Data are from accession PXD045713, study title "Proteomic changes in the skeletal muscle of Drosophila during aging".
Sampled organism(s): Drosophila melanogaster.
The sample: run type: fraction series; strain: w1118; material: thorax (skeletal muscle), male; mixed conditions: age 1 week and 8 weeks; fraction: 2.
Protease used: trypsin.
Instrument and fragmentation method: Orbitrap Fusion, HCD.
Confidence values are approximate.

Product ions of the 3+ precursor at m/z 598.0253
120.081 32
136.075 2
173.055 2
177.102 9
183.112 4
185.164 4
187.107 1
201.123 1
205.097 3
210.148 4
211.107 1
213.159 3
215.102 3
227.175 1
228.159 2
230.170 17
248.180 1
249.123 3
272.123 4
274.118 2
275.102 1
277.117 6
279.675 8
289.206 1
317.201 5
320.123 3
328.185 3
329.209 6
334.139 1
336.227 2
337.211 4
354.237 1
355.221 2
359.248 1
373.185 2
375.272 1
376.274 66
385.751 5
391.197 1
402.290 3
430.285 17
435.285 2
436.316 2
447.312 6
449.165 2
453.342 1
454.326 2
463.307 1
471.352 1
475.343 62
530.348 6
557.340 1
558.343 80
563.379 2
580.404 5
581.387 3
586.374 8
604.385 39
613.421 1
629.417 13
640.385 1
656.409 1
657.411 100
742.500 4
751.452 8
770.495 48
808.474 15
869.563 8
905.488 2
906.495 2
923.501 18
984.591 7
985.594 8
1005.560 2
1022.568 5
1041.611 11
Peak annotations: [(376.274, "y1"), (475.343, "y2"), (604.385, "y3"), (751.452, "y4"), (808.474, "y5"), (923.501, "y6"), (1022.568, "y7"), (317.201, "b1"), (430.285, "b2"), (558.343, "b3"), (657.411, "b4"), (770.495, "b5"), (869.563, "b6"), (984.591, "b7"), (1041.611, "b8"), (359.248, "y1-NH3"), (586.374, "y3-H2O"), (905.488, "y6-H2O"), (640.385, "b4-NH3"), (289.206, "a1"), (402.290, "a2"), (530.348, "a3"), (629.417, "a4"), (742.500, "a5"), (173.055, "internal-DG"), (177.102, "internal-GF-CO"), (185.164, "internal-VL-CO"), (187.107, "internal-VD-CO"), (205.097, "internal-GF"), (213.159, "internal-VL"), (215.102, "internal-VD"), (249.123, "internal-FE-CO"), (272.123, "internal-VDG"), (277.117, "internal-FE"), (320.123, "internal-DGF"), (328.185, "internal-LVD"), (334.139, "internal-GFE"), (449.165, "internal-DGFE"), (120.081, "immonium F"), (230.170, "tag ion"), (906.495, "y6-H2O iso1"), (985.594, "b7 iso1")]
Candidate: [TMT6plex]-SLQVLVDGFEVK[TMT6plex] (0.99)
Precursor error: -0.4 ppm; Bond coverage: 11 of 11; From protein: Hemolectin (Hml, Q9U5D0); Position in protein: 3120-3131; Residues whose order the peaks leave open: none